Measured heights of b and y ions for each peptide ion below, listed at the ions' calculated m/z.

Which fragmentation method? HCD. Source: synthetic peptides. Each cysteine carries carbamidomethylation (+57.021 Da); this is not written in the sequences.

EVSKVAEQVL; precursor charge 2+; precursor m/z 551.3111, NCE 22
132.1019 | 44 (y1)
229.1183 | 19 (b2)
231.1703 | 34 (y2)
359.2289 | 9 (y3)
436.2296 | 63 (b8++)
485.7638 | 50 (b9++)
488.2715 | 6 (y4)
543.3137 | 10 (b5)
614.3508 | 11 (b6)
743.3934 | 12 (b7)
871.4520 | 100 (b8)
873.5040 | 31 (y8)
970.5204 | 27 (b9)

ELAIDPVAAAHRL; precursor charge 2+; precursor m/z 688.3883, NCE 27
132.1019 | 1 (y1)
243.1339 | 32 (b2)
288.2030 | 5 (y2)
314.1711 | 59 (b3)
417.7509 | 32 (y8++)
425.2619 | 7 (y3)
427.2551 | 9 (b4)
475.2643 | 18 (y9++)
496.2990 | 12 (y4)
531.8063 | 15 (y10++)
542.2820 | 14 (b5)
567.3362 | 35 (y5)
622.8409 | 9 (b12++)
623.8669 | 2 (y12++)
638.3733 | 22 (y6)
737.4417 | 5 (y7)
738.4033 | 3 (b7)
809.4404 | 2 (b8)
834.4944 | 100 (y8)
880.4775 | 1 (b9)
949.5214 | 60 (y9)
951.5146 | 4 (b10)
1062.6055 | 15 (y10)
1133.6426 | 12 (y11)

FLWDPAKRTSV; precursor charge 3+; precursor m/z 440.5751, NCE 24
261.1598 | 11 (b2)
379.7296 | 38 (y7++)
437.2431 | 6 (y8++)
530.2827 | 100 (y9++)
562.2660 | 2 (b4)
586.8248 | 34 (y10++)
590.3621 | 2 (y5)
758.4519 | 9 (y7)
873.4789 | 2 (y8)

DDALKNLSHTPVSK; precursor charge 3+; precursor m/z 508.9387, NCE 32
147.1128 | 36 (y1)
215.6366 | 4 (y4++)
231.0612 | 85 (b2)
234.1448 | 78 (y2)
302.0983 | 87 (b3)
329.1638 | 2 (b6++)
333.2133 | 8 (y3)
334.6899 | 31 (y6++)
378.2060 | 10 (y7++)
415.1823 | 17 (b4)
429.2218 | 2 (b8++)
430.2660 | 100 (y4)
434.7480 | 5 (y8++)
491.7694 | 23 (y9++)
497.7513 | 31 (b9++)
531.3137 | 64 (y5)
543.2773 | 6 (b5)
548.2751 | 40 (b10++)
555.8170 | 70 (y10++)
596.8015 | 7 (b11++)
612.3589 | 42 (y11++)
646.3357 | 13 (b12++)
647.8775 | 43 (y12++)
657.3203 | 24 (b6)
668.3726 | 28 (y6)
689.8517 | 12 (b13++)
705.3910 | 5 (y13++)
755.4046 | 22 (y7)
770.4043 | 18 (b7)
857.4363 | 22 (b8)
868.4887 | 7 (y8)
982.5316 | 14 (y9)
994.4952 | 5 (b9)
1095.5430 | 10 (b10)

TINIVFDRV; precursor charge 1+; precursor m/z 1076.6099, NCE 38
215.1390 | 38 (b2)
274.1874 | 44 (y2)
329.1819 | 100 (b3)
389.2143 | 5 (y3)
442.2660 | 30 (b4)
536.2827 | 6 (y4)
541.3344 | 5 (b5)
635.3511 | 2 (y5)
748.4352 | 3 (y6)
959.5309 | 6 (b8)

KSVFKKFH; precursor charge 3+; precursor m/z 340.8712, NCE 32
156.0768 | 100 (y1)
216.1343 | 1 (b2)
280.1712 | 11 (y4++)
303.1452 | 51 (y2)
315.2027 | 2 (b3)
353.7054 | 20 (y5++)
403.2396 | 6 (y6++)
431.2401 | 33 (y3)
433.2683 | 1 (b7++)
446.7556 | 9 (y7++)
462.2711 | 1 (b4)
559.3351 | 22 (y4)
590.3661 | 2 (b5)
706.4035 | 22 (y5)

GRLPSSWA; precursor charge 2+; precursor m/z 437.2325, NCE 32
214.1299 | 13 (b2)
276.1343 | 10 (y2)
327.2139 | 14 (b3)
511.2987 | 27 (b5)
598.3307 | 100 (b6)
784.4100 | 14 (b7)

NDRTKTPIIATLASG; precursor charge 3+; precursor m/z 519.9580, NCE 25
163.0713 | 72 (y2)
234.1084 | 6 (y3)
358.6879 | 4 (b6++)
463.7563 | 6 (b8++)
520.2984 | 100 (b9++)
555.8170 | 11 (b10++)
606.3408 | 43 (b11++)
615.3209 | 6 (b5)
662.8828 | 56 (b12++)
698.4014 | 63 (b13++)
716.3686 | 4 (b6)
1110.6266 | 3 (b10)

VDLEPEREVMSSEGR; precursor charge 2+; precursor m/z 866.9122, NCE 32
175.1190 | 6 (y1)
215.1026 | 2 (b2)
232.1404 | 15 (y2)
328.1867 | 5 (b3)
525.7535 | 7 (y9++)
535.2471 | 3 (y5)
638.8011 | 27 (y11++)
666.2875 | 4 (y6)
759.8645 | 100 (y13++)
765.3560 | 5 (y7)
817.3779 | 2 (y14++)
894.3986 | 3 (y8)
968.4683 | 1 (b8)
1198.5773 | 3 (b10)
1285.6093 | 1 (b11)
1501.6840 | 4 (b13)

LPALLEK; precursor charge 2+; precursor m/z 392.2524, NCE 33
147.1128 | 28 (y1)
211.1441 | 7 (b2)
276.1554 | 30 (y2)
282.1812 | 71 (b3)
335.7103 | 100 (y6++)
389.2395 | 39 (y3)
395.2653 | 23 (b4)
502.3235 | 41 (y4)
573.3607 | 79 (y5)
670.4134 | 58 (y6)

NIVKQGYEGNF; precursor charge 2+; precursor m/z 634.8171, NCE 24
166.0863 | 10 (y1)
228.1343 | 77 (b2)
280.1292 | 14 (y2)
327.2027 | 30 (b3)
337.1506 | 13 (y3)
466.1932 | 6 (y4)
552.2776 | 16 (b10++)
577.7957 | 7 (y10++)
583.3562 | 5 (b5)
803.4410 | 10 (b7)
814.3366 | 10 (y7)
932.4836 | 16 (b8)
942.4316 | 42 (y8)
989.5051 | 20 (b9)
1041.5000 | 100 (y9)
1103.5480 | 12 (b10)

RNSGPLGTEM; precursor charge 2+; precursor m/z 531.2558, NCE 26
150.0583 | 59 (y1)
256.6324 | 3 (b5++)
279.1009 | 28 (y2)
313.1745 | 3 (b6++)
341.6852 | 6 (b7++)
358.1833 | 5 (b3)
380.1486 | 9 (y3)
392.2090 | 19 (b8++)
415.2048 | 11 (b4)
437.1701 | 10 (y4)
456.7303 | 11 (b9++)
625.3416 | 92 (b6)
682.3631 | 46 (b7)
704.3284 | 4 (y7)
783.4108 | 89 (b8)
912.4534 | 100 (b9)

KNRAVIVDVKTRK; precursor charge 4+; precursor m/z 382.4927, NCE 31
147.1128 | 2 (y1)
202.6344 | 3 (y3++)
266.6819 | 17 (y4++)
285.1795 | 6 (b5++)
303.2139 | 2 (y2)
316.2161 | 100 (y5++)
341.7216 | 13 (b6++)
373.7296 | 5 (y6++)
391.2558 | 5 (b7++)
404.2616 | 76 (y3)
423.2638 | 5 (y7++)
448.7693 | 21 (b8++)
460.9526 | 2 (b12+++)
466.9562 | 20 (y12+++)
470.2834 | 3 (b4)
479.8058 | 6 (y8++)
532.3566 | 45 (y4)
569.3518 | 10 (b5)
631.4250 | 4 (y5)
682.4359 | 7 (b6)
746.4519 | 9 (y6)
845.5203 | 2 (y7)
896.5312 | 4 (b8)